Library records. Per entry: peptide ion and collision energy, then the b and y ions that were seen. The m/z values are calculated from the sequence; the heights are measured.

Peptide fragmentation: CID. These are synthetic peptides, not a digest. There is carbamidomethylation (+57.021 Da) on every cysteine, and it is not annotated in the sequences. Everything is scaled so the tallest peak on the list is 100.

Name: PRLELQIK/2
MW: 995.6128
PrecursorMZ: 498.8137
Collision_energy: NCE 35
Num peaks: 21
147.11 7 y1
248.65 1 b4^2
251.17 1 y4^2
254.16 14 b2
260.20 19 y2
305.19 3 b5^2
315.69 1 y5^2
367.25 11 b3
369.22 26 b6^2
372.24 1 y6^2
388.26 2 y3
425.76 3 b7^2
450.29 4 y7^2
496.29 1 b4
501.34 1 y4
609.37 18 b5
630.38 2 y5
737.43 100 b6
743.47 13 y6
850.51 70 b7
899.57 1 y7

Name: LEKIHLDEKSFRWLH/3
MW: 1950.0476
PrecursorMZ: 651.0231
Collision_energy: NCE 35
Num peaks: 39
228.12 1 y3^2
243.13 4 b2
269.16 3 y2
306.17 1 y4^2
311.19 2 b5^2
371.23 7 b3
423.22 5 y6^2
425.25 3 b7^2
455.24 2 y3
484.31 21 b4
487.27 12 y7^2
551.79 59 y8^2
553.81 10 b9^2
597.33 6 b10^2
609.31 12 y9^2
611.34 4 y4
621.37 10 b5
665.85 15 y10^2
670.86 2 b11^2
734.38 86 y11^2
734.46 86 b6
748.91 6 b12^2
758.41 7 y5
790.92 63 y12^2
841.95 7 b13^2
845.44 19 y6
849.48 28 b7
854.97 64 y13^2
898.50 100 b14^2
919.49 11 y14^2
973.54 2 y7
978.53 7 b8
1102.58 4 y8
1106.62 1 b9
1193.65 1 b10
1217.61 2 y9
1330.69 1 y10
1340.72 1 b11
1467.75 1 y11

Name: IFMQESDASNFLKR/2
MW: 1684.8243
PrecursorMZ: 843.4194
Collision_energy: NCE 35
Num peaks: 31
261.16 7 b2
303.21 4 y2
392.20 3 b3
416.30 6 y3
418.24 1 y7^2
475.76 2 y8^2
519.27 4 y9^2
520.26 4 b4
563.37 9 y4
583.79 3 y10^2
647.82 11 y11^2
649.30 9 b5
677.41 17 y5
713.34 88 y12^2
736.33 2 b6
764.44 33 y6
786.88 37 y13^2
835.48 100 y7
851.36 1 b7
922.40 4 b8
950.51 30 y8
1009.43 1 b9
1037.54 69 y9
1123.47 2 b10
1166.58 54 y10
1270.54 5 b11
1294.64 16 y11
1383.62 3 b12
1425.68 14 y12
1511.72 4 b13
1572.75 1 y13

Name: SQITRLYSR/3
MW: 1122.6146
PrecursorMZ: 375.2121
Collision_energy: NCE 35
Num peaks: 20
175.12 1 y1
213.11 1 y3^2
216.10 17 b2
262.15 1 y2
269.65 1 y4^2
293.67 2 b5^2
329.18 2 b3
347.70 2 y5^2
350.21 1 b6^2
398.23 22 y6^2
425.21 2 y3
430.23 1 b4
431.74 1 b7^2
454.77 100 y7^2
475.26 1 b8^2
518.80 1 y8^2
538.30 1 y4
586.33 1 b5
699.41 1 b6
862.48 1 b7

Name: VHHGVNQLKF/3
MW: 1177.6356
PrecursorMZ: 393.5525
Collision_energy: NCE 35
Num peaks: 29
119.07 1 b2^2
166.09 92 y1
187.60 2 b3^2
204.14 1 y3^2
216.11 4 b4^2
237.13 24 b2
265.65 87 b5^2
268.17 7 y4^2
294.18 29 y2
322.67 90 b6^2
325.19 38 y5^2
374.19 21 b3
386.70 35 b7^2
403.23 8 y7^2
407.27 50 y3
431.21 24 b4
443.24 42 b8^2
471.76 21 y8^2
507.29 100 b9^2
530.28 49 b5
535.32 32 y4
540.29 79 y9^2
644.33 9 b6
649.37 71 y5
748.44 1 y6
772.38 8 b7
805.46 3 y7
885.47 31 b8
942.52 1 y8

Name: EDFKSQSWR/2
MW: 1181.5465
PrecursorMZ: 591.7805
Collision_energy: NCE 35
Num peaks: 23
175.12 1 y1
245.08 3 b2
260.62 1 b4^2
288.65 1 y4^2
332.16 1 y5^2
361.20 4 y2
368.17 1 b6^2
392.15 2 b3
396.21 7 y6^2
411.69 1 b7^2
448.23 10 y3
469.75 100 y7^2
520.24 1 b4
527.26 8 y8^2
576.29 12 y4
607.27 1 b5
663.32 68 y5
735.33 1 b6
791.42 10 y6
822.36 1 b7
938.48 2 y7
1008.44 1 b8
1053.51 1 y8

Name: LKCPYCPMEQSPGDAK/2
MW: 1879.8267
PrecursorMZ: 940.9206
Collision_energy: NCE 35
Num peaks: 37
333.18 1 y3
390.20 1 y4
402.22 19 b3
481.72 1 y9^2
487.25 15 y5
499.27 1 b4
530.24 2 y10^2
574.28 8 y6
610.26 2 y11^2
654.28 1 b10^2
662.33 5 b5
691.79 3 y12^2
697.80 1 b11^2
702.34 6 y7
740.32 5 y13^2
746.33 2 b12^2
820.33 100 y14^2
822.36 20 b6
831.38 7 y8
832.35 17 b14^2
867.87 6 b15^2
884.38 7 y15^2
919.42 4 b7
962.42 2 y9
1050.46 4 b8
1059.48 53 y10
1179.50 9 b9
1219.51 20 y11
1307.56 8 b10
1382.57 5 y12
1394.59 13 b11
1479.62 58 y13
1491.64 1 b12
1548.66 1 b13
1639.65 12 y14
1663.69 28 b14
1734.73 1 b15

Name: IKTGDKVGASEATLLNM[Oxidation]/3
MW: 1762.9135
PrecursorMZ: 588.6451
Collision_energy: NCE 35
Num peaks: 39
166.05 1 y1
172.12 1 b3^2
242.19 3 b2
258.14 1 b5^2
280.10 22 y2
322.19 1 b6^2
343.23 1 b3
393.18 8 y3
400.24 1 b8^2
400.26 1 b4
435.76 1 b9^2
479.27 1 b10^2
506.26 3 y4
515.28 2 b5
543.79 4 b11^2
579.31 3 b12^2
607.31 1 y5
625.33 1 y12^2
629.84 10 b13^2
643.38 1 b6
686.38 50 b14^2
711.35 1 y14^2
742.45 2 b7
742.92 100 b15^2
761.87 6 y15^2
799.47 3 b8
799.94 60 b16^2
807.39 1 y7
870.50 1 b9
894.42 1 y8
957.54 1 b10
965.46 1 y9
1022.48 1 y10
1086.58 1 b11
1121.55 1 y11
1157.62 1 b12
1258.66 1 b13
1371.75 1 b14
1522.74 1 y15